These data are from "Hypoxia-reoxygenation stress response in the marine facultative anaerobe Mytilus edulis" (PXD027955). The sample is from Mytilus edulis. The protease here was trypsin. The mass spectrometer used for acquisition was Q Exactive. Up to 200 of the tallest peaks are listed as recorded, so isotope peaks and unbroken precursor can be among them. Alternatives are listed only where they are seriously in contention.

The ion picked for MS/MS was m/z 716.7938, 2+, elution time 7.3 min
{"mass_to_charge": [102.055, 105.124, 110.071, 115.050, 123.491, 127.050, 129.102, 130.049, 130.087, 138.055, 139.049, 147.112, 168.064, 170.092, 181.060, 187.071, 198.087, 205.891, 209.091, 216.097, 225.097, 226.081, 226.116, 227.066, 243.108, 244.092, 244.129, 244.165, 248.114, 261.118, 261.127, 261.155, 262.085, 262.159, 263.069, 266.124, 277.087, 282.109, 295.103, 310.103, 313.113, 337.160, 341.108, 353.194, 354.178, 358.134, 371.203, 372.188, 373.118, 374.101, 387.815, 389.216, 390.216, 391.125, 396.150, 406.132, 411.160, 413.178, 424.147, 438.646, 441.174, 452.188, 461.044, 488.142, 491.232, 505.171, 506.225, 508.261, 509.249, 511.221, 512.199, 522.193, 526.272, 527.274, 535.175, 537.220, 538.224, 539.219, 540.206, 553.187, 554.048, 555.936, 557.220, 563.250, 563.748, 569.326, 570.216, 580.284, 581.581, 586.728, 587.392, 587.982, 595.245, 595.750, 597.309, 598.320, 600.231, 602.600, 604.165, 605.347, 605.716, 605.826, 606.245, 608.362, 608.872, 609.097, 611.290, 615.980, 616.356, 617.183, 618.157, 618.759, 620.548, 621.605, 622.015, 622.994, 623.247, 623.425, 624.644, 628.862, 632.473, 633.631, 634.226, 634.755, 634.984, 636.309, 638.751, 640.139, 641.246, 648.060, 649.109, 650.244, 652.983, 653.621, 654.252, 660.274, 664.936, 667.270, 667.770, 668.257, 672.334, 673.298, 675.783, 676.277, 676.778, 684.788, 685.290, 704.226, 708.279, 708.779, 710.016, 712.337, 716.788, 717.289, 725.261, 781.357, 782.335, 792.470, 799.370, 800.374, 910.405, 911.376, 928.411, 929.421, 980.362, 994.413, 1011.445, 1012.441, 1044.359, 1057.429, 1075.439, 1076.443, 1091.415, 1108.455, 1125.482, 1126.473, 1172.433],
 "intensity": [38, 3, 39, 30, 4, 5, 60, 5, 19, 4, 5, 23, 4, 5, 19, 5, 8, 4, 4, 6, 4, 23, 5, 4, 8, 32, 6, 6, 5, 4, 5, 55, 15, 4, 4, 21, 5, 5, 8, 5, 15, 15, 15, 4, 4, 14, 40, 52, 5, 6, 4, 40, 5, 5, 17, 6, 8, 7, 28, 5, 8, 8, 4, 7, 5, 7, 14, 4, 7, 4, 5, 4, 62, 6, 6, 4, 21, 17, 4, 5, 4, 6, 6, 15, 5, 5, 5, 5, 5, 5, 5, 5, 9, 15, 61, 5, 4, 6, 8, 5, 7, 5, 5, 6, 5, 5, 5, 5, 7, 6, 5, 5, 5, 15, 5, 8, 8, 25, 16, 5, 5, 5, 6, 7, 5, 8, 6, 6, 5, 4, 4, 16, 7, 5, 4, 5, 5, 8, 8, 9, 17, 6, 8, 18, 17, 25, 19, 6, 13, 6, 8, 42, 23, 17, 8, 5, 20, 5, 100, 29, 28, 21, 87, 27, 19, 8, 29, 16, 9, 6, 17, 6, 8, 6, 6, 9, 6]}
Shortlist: {"GGENM[Oxidation]ESDAHQNK": "99%"}
Mods: oxidation on M5
Formula: C54H85N19O25S
Monoisotopic mass: 1431.5685 Da
Mass error: +3.2 ppm
Explained intensity: 65%
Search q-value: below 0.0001
Residues whose order the peaks leave open: none
Fragment assignments: y1 at 147.11; y2 at 261.16; y3 at 389.22; y4 at 526.27; y5 at 597.31; y6 at 712.34; y7 at 799.37; y8 at 928.41; y9 at 1075.44; y9²⁺ at 538.22; y10²⁺ at 595.25; b2 at 115.05; b3 at 244.09; b4 at 358.13; b5 at 505.17; b10 at 1044.36; b11 at 1172.43; y1-H2O at 129.10; y1-NH3 at 130.09; y2-NH3 at 244.13; y3-H2O at 371.20; y3-NH3 at 372.19; y4-H2O at 508.26; y4-NH3 at 509.25; y5-NH3 at 580.28; y7-H2O at 781.36; y7-NH3 at 782.34; y8-H2O at 910.41; y8-NH3 at 911.38; y9-CH4SO at 1011.45; y9-H2O at 1057.43; y9-CH4SO²⁺ at 506.23; y10-CH4SO²⁺ at 563.25; b3-H2O at 226.08; b4-NH3 at 341.11; b5-CH4SO at 441.17; b5-NH3 at 488.14; b6-CH4SO at 570.22; b6-NH3 at 617.18; b7-NH3 at 704.23; b10-CH4SO at 980.36; a3 at 216.10; p-CH4SO²⁺ at 684.79; p-NH3²⁺ at 708.28; p²⁺ at 716.79; int(GE) at 187.07; int(QN) at 243.11; int(NM[Oxidation]) at 262.09; int(HQ) at 266.12; int(M[Oxidation]E) at 277.09; int(AHQ) at 337.16; int(ENM[Oxidation]-H2O) at 373.12; int(ENM[Oxidation]) at 391.13; int(SDAH) at 411.16; int(DAHQ) at 452.19; immonium E at 102.06; immonium H at 110.07; y2 M+1 at 262.16; y3 M+1 at 390.22; y4 M+1 at 527.27; y10-CH4SO²⁺ M+1 at 563.75; p-CH4SO²⁺ M+1 at 685.29; p-NH3²⁺ M+1 at 708.78; p²⁺ M+1 at 717.29; y7 M+1 at 800.37; y8 M+1 at 929.42; y9-CH4SO M+1 at 1012.44; y9 M+1 at 1076.44